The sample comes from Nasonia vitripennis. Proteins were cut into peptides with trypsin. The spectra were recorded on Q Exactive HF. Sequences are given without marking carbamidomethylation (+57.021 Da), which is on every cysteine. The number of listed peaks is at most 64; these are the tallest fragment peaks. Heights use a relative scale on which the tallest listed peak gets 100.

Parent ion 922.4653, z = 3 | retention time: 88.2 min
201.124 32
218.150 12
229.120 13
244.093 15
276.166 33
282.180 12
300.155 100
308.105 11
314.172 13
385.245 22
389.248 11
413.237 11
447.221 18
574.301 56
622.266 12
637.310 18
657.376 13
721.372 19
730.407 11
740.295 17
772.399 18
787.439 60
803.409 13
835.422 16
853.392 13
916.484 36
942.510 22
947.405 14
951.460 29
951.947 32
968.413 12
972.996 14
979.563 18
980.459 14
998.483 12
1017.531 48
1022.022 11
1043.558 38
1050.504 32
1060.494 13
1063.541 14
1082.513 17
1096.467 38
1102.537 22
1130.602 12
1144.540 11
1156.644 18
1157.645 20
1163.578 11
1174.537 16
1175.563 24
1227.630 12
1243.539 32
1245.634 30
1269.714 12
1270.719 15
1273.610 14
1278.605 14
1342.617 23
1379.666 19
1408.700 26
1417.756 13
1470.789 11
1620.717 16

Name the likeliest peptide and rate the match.
1) IM(+15.99)NSPTSEAINVLTDISQNFPMQAK - 0.90

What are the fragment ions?
201.124 -> y2-NH3, 218.150 -> y2, 574.301 -> y5, 721.372 -> y6, 835.422 -> y7, 947.405 -> b9, 1050.504 -> y9, 1060.494 -> b10, 1163.578 -> y10, 1174.537 -> b11, 1273.610 -> b12, 1278.605 -> y11, 1379.666 -> y12

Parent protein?
UDP-glucose:glycoprotein glucosyltransferase (A0A7M7ITY8), residues 313 to 337 (other genes whose proteins hold it: 1).

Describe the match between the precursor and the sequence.
The deviation from the calculated m/z of 922.4543 is +11.9 ppm.